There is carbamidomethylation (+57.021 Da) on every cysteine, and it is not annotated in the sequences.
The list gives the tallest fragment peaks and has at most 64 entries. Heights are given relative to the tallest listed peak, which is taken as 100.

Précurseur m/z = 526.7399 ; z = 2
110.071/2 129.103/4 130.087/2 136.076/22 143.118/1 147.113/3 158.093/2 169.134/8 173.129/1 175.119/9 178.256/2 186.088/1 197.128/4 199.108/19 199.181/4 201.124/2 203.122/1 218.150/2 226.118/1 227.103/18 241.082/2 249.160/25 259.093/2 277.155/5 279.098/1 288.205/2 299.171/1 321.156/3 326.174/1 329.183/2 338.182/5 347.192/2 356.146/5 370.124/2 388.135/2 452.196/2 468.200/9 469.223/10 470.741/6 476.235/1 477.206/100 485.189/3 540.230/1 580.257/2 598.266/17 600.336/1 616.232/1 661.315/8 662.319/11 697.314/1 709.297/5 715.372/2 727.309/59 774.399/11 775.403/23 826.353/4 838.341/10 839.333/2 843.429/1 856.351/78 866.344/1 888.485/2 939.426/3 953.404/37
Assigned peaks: 175.119: y1, 338.182: y2, 469.223: y3, 598.266: y4, 727.309: y5, 856.351: y6, 953.404: y7, 477.206: y7++, 197.128: b2, 326.174: b3, 158.093: y1-NH3, 321.156: y2-NH3, 452.196: y3-NH3, 580.257: y4-H2O, 709.297: y5-H2O, 838.341: y6-H2O, 839.333: y6-NH3, 468.200: y7-H2O++, 169.134: a2, 199.108: PE-CO internal, 227.103: PE internal, 241.082: EE-H2O internal, 259.093: EE internal, 356.146: PEE internal, 370.124: EEE-H2O internal, 388.135: EEE internal, 485.189: PEEE internal, 616.232: PEEEM internal, 136.076: immonium Y
Peptide matches:
1. VPEEEMYR: very strong
Modifications: none | Chemical formula: C45H69N11O16S | Bonds covered: 7 of 7 | Order taken from the database: none
Probably mixed in: YIIGQEEAK, 2+, precursor 525.78. Ions: 147.113: y1, 218.150: y2, 277.155: b2, 347.192: y3, 476.235: y4, 661.315: y6, 774.399: y7

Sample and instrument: Origin (species): Moorella thermoacetica ATCC 39073. The sample: strain: ATCC 39073. The peptides come from proteins digested with trypsin. Acquisition details: instrument Orbitrap Fusion Lumos, fragmentation HCD.